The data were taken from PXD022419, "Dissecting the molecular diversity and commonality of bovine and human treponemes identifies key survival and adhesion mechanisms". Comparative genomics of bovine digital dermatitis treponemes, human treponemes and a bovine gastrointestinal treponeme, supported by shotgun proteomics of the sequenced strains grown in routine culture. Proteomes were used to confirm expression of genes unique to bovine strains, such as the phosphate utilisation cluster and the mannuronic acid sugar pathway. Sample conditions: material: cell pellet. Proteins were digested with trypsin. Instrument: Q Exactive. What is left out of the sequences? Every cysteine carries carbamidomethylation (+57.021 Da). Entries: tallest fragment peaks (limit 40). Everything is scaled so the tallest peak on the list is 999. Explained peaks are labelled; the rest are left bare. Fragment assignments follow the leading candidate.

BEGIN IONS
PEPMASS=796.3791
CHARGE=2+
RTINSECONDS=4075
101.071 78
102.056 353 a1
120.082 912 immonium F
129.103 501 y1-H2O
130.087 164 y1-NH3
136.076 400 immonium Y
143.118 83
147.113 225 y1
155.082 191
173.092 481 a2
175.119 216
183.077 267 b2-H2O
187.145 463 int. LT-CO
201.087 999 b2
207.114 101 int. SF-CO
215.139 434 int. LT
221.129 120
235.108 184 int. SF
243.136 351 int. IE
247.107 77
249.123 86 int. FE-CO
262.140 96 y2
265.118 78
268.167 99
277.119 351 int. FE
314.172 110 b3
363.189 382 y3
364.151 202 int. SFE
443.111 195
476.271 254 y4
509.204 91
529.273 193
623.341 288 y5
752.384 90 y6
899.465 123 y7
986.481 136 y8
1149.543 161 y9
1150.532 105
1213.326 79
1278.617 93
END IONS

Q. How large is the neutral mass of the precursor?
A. First m/z − 1.00728, then × 2: 1590.744 Da.

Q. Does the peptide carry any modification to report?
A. Nope.

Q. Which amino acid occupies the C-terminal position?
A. Lysine, K.

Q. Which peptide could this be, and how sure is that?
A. EAIEYSFEFLTDK
Match confidence: 0.99
Alternative assignments: none

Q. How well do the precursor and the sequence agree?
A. Calc. m/z 796.3800, error -1.1 ppm.

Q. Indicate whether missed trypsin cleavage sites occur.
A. There are none.

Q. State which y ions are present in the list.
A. y1, y2, y3, y4, y5, y6, y7, y8 and y9.

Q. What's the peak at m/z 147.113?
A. The ion y1 gives the peak at m/z 147.113; it corresponds to the last residue (K), charge 1+.